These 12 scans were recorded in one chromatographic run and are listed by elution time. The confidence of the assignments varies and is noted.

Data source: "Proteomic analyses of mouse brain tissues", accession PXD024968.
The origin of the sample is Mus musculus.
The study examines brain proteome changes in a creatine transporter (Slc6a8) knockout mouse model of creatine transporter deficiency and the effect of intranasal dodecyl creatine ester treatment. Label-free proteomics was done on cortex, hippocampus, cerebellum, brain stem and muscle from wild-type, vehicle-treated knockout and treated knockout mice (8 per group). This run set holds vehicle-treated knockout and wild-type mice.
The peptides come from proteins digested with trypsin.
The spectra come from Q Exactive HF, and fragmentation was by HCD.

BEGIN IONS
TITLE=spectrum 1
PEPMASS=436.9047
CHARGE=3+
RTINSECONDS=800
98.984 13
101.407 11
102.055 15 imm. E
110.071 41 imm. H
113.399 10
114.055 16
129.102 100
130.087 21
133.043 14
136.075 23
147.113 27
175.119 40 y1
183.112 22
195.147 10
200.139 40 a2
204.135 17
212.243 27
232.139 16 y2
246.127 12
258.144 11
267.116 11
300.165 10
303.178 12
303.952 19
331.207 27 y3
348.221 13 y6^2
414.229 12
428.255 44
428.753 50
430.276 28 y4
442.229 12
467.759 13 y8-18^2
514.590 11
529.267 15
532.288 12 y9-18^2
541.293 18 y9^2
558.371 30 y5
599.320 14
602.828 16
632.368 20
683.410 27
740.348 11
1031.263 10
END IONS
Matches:
- NLEEQHKVVGR [99%]
Monoisotopic mass: 1307.6946 Da; Intensity explained: 32%; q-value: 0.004; Order taken from the database: N1-L2, E3-Q5

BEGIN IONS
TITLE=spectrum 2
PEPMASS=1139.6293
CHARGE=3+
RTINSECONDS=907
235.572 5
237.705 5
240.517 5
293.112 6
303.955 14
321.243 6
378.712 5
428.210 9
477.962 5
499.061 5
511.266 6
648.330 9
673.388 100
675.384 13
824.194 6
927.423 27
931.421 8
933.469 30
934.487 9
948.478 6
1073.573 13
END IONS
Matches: not identified

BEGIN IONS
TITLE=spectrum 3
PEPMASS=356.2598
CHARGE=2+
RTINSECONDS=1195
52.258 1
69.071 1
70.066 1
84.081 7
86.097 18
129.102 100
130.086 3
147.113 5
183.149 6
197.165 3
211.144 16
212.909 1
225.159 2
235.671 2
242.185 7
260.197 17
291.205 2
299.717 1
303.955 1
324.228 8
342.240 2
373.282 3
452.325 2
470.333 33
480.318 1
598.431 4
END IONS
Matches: no confident match

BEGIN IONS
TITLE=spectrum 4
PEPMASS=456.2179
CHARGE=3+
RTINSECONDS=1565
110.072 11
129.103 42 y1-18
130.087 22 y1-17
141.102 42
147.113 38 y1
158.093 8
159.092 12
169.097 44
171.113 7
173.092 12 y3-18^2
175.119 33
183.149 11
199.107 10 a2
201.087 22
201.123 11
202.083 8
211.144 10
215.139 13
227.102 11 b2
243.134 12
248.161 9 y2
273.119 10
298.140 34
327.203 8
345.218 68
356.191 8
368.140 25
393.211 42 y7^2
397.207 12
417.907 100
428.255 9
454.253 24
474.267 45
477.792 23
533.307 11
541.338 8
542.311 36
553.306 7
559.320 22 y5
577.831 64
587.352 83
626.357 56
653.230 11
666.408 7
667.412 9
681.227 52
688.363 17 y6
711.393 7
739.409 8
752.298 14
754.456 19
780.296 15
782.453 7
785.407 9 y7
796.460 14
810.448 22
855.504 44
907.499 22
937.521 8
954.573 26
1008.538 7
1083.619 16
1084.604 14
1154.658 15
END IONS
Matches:
- EPEPEPEVPDTK [85%]
Monoisotopic mass: 1365.6300 Da; Intensity explained: 16%; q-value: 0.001; Order taken from the database: E1-P2, E3-E5, V8-D10

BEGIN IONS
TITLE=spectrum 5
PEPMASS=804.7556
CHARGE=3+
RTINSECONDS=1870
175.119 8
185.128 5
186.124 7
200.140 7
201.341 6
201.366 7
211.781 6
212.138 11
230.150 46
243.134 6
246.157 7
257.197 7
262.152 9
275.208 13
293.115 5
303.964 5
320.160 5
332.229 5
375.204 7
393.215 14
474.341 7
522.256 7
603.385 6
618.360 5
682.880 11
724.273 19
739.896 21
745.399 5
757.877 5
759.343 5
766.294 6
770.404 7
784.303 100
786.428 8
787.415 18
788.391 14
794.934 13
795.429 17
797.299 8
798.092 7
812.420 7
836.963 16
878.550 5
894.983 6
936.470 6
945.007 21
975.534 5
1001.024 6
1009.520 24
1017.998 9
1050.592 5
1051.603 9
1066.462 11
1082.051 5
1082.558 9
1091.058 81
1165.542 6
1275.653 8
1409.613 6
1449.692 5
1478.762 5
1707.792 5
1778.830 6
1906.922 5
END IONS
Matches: unknown

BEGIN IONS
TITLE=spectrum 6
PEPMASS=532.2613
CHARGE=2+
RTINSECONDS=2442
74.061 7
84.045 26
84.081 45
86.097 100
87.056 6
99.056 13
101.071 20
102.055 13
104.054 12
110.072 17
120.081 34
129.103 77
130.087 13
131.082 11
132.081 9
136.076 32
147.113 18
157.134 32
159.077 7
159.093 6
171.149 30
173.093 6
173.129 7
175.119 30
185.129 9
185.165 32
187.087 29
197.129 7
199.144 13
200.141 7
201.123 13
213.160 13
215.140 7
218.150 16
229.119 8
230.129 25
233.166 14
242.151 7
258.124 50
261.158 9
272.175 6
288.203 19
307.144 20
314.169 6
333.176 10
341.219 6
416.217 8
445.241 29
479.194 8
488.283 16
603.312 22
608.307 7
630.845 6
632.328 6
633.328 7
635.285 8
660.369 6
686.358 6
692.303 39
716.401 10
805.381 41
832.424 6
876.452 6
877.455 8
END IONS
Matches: no reliable match

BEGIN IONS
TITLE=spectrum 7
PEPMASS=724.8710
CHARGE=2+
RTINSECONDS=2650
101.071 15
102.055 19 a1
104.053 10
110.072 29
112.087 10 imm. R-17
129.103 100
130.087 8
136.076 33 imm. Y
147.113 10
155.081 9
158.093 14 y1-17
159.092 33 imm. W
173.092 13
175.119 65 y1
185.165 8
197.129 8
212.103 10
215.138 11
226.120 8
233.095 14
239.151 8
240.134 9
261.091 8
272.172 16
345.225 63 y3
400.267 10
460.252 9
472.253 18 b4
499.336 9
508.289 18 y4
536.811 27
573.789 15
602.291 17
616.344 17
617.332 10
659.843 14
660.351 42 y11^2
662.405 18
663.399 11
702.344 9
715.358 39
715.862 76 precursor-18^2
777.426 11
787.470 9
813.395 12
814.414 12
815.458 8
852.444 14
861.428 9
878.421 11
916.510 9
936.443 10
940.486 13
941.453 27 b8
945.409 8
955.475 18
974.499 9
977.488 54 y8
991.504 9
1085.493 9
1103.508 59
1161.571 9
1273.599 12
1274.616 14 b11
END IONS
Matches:
- ESVRPGWEYLGR [90%]
Monoisotopic mass: 1447.7208 Da; Intensity explained: 39%; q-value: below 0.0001; Order taken from the database: S2-R4, P5-E8, L10-G11

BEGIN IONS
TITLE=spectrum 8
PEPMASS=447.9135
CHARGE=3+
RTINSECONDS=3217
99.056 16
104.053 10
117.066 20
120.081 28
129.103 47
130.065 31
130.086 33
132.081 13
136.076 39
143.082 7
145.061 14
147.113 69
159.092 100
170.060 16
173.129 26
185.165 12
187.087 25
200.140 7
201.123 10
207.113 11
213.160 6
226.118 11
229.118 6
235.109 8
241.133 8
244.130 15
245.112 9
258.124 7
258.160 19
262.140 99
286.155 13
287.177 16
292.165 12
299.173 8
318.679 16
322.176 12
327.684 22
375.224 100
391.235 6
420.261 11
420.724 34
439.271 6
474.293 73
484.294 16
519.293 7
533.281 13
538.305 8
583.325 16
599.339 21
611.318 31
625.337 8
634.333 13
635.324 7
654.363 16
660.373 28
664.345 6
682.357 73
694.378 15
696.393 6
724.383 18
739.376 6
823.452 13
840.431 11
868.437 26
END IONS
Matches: no peptide assigned

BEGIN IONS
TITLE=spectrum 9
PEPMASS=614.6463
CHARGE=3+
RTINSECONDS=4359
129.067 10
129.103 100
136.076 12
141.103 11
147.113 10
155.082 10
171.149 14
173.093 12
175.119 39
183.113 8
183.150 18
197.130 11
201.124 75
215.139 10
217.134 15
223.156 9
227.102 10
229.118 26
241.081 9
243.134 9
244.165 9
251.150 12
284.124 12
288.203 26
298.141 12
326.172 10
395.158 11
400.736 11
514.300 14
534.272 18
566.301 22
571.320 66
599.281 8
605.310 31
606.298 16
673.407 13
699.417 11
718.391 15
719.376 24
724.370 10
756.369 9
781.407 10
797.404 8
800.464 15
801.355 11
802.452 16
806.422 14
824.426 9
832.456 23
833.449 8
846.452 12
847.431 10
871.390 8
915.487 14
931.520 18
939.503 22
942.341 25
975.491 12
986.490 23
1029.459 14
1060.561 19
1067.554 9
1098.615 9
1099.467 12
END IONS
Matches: no peptide assigned

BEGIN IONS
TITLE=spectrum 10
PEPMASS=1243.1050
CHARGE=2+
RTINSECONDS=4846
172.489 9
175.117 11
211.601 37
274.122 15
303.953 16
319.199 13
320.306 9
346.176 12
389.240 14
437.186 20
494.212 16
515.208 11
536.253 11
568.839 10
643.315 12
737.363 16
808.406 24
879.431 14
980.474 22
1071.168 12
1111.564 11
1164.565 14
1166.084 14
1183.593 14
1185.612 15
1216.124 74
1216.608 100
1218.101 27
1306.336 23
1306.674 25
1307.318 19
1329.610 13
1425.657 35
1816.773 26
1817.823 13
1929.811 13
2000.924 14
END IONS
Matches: unassigned

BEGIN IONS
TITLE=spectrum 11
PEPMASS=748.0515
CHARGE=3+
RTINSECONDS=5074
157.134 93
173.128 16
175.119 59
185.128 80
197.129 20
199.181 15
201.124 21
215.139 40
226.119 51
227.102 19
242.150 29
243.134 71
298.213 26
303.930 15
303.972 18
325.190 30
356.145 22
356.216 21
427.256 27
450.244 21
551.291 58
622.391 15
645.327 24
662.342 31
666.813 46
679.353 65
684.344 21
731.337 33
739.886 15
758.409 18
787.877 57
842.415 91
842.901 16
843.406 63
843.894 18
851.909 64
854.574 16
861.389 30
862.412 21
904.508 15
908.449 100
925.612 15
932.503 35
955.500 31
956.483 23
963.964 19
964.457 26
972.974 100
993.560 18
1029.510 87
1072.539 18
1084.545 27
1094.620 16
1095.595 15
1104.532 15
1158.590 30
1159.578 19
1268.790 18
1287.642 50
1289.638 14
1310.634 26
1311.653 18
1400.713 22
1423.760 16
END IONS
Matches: none found

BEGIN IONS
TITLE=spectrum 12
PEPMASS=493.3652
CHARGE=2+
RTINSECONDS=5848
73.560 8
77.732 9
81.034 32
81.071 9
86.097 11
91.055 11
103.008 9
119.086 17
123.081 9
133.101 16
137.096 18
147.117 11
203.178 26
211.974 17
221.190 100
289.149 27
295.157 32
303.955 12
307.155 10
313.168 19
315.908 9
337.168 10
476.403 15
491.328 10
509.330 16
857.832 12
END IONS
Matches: no confident match